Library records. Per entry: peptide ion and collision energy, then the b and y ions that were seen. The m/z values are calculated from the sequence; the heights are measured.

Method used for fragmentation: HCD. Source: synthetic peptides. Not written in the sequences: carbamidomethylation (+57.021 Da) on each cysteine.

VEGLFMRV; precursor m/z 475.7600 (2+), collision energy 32
118.086 2 y1
229.118 22 b2
274.187 3 y2
286.140 14 b3
405.228 10 y3
552.296 28 y4
665.380 7 y5
722.402 100 y6
833.434 6 b7
851.444 39 y7

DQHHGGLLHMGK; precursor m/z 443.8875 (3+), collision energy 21
147.113 3 y1
204.134 12 y2
236.620 13 y4^2+
244.093 20 b2
259.609 7 b4^2+
288.120 3 b5^2+
293.163 7 y5^2+
316.630 3 b6^2+
335.175 18 y3
373.172 22 b7^2+
381.152 10 b3
406.726 17 y8^2+
429.714 20 b8^2+
472.234 27 y4
475.255 45 y9^2+
498.244 33 b9^2+
518.211 8 b4
543.785 100 y10^2+
563.764 3 b10^2+
585.318 17 y5
592.275 20 b11^2+
632.254 2 b6
745.338 13 b7
755.423 2 y7
812.445 10 y8
858.422 13 b8

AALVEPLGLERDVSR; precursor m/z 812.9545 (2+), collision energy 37
143.081 12 b2
175.119 28 y1
256.166 78 b3
262.151 4 y2
355.234 13 b4
361.219 46 y3
466.251 4 y8^2+
476.246 9 y4
484.277 4 b5
571.320 100 y10^2+
632.347 7 y5
635.841 10 y11^2+
685.375 9 y12^2+
741.917 14 y13^2+
777.436 6 y14^2+
931.496 4 y8
1044.580 3 y9
1141.632 23 y10
1264.690 26 b12
1270.675 7 y11
1369.743 3 y12
1450.790 4 b14

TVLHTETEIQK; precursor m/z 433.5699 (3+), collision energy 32
138.089 1 y2^2+
147.113 38 y1
201.123 35 b2
226.137 2 b4^2+
259.153 5 y4^2+
275.171 35 y2
276.661 1 b5^2+
341.182 1 b6^2+
388.255 32 y3
451.266 9 b4
493.251 100 y8^2+
517.298 14 y4
549.793 31 y9^2+
552.314 4 b5
599.327 11 y10^2+
618.346 27 y5
681.357 6 b6
747.388 22 y6
782.404 3 b7
848.436 89 y7
911.447 5 b8
985.495 8 y8

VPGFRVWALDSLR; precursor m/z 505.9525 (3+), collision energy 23
197.128 7 b2
490.262 7 y4
660.365 72 y11^2+
708.891 100 y12^2+

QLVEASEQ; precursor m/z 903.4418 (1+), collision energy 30
147.076 98 y1
242.150 100 b2
276.119 33 y2
341.218 97 b3
363.151 32 y3
434.188 29 y4
470.261 60 b4
541.298 56 b5
563.231 28 y5
628.330 20 b6
662.299 19 y6
757.373 52 b7
775.383 32 y7